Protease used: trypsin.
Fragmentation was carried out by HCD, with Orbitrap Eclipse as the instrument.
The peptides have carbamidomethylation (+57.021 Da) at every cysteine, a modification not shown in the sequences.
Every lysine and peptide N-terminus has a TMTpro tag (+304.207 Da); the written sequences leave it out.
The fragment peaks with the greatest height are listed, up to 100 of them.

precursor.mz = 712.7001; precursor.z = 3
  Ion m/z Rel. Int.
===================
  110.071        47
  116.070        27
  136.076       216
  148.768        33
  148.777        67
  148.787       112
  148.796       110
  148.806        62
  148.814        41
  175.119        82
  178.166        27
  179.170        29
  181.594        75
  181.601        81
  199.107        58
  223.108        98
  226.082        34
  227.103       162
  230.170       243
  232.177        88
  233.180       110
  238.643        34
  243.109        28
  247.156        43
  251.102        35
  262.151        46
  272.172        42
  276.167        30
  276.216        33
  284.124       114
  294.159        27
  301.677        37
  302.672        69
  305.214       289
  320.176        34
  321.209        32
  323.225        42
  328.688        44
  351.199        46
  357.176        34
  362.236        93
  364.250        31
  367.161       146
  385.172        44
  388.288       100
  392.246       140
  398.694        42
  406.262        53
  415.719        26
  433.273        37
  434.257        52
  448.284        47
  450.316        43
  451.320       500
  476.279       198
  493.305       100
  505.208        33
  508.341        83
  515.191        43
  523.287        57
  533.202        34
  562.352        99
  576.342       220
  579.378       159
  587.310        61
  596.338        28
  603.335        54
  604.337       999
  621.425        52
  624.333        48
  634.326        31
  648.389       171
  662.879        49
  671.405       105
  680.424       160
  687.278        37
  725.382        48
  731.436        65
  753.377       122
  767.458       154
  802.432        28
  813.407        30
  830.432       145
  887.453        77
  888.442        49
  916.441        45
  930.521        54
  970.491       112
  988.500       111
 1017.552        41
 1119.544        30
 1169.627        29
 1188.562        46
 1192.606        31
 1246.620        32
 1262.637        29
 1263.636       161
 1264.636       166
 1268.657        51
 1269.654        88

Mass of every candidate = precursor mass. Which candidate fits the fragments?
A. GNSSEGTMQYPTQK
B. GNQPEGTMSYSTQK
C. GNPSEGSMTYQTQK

B fits best. A count of matched b and y ions gives 5 for A, 13 for B and 5 for C.

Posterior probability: 0.99
Labelled peaks: 451.320 = y(1); 579.378 = y(2); 680.424 = y(3); 767.458 = y(4); 930.521 = y(5); 1017.552 = y(6); 362.236 = b(1); 476.279 = b(2); 604.337 = b(3); 830.432 = b(5); 887.453 = b(6); 988.500 = b(7); 1119.544 = b(8); 562.352 = y(2)-NH3; 587.310 = b(3)-NH3; 813.407 = b(5)-NH3; 970.491 = b(7)-H2O; 1188.562 = b(9)-H2O; 448.284 = a(2); 576.342 = a(3); 802.432 = a(5); 199.107 = internal-PE-CO; 223.108 = internal-SY-CO; 227.103 = internal-PE; 243.109 = internal-NQ; 251.102 = internal-SY; 284.124 = internal-PEG; 385.172 = internal-PEGT; 136.076 = immonium Y; 305.214 = tag ion